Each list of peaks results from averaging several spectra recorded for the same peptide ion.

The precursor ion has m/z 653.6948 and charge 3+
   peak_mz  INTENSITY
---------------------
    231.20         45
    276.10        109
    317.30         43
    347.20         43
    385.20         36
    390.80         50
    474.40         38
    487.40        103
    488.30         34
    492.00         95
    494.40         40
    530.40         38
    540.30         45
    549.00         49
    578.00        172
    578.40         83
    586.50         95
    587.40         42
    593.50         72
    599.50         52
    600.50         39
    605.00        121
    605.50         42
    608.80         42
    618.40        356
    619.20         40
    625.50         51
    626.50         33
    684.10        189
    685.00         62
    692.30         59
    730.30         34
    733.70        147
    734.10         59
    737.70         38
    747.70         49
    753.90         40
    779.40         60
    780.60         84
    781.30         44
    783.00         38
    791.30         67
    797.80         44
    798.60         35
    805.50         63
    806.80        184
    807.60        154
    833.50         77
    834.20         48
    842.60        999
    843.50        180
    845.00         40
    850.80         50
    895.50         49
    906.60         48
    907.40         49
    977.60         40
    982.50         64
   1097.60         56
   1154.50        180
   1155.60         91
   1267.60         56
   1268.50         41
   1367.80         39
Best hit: FKAFVVIGDSDGHVGLGIK (confident)
Share of listed intensity explained: 67%
Bond coverage: 15 of 18
Protein's organism: Schizosaccharomyces pombe
Annotated peaks: y3 = 317.30; y5 = 487.40; y6 = 586.50; y8 = 780.60; y8²⁺ = 390.80; y9 = 895.50; y10 = 982.50; y10²⁺ = 492.00; y11 = 1097.60; y12 = 1154.50; y12²⁺ = 578.00; y13 = 1267.60; y14²⁺ = 684.10; y15²⁺ = 733.70; y16²⁺ = 806.80; y17²⁺ = 842.60; y18²⁺ = 906.60; b2 = 276.10; b3 = 347.20; b4 = 494.40; b5 = 593.50; b6 = 692.30; b7 = 805.50; b9 = 977.60; b12²⁺ = 618.40; y18³⁺ or b18³⁺ = 605.00; y5+i = 488.30; y6+i = 587.40; y12+i = 1155.60; y13+i = 1268.50

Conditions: The specimen is from Schizosaccharomyces pombe. The data were collected using CID fragmentation. Expect fragment mass errors of up to 0.5 m/z.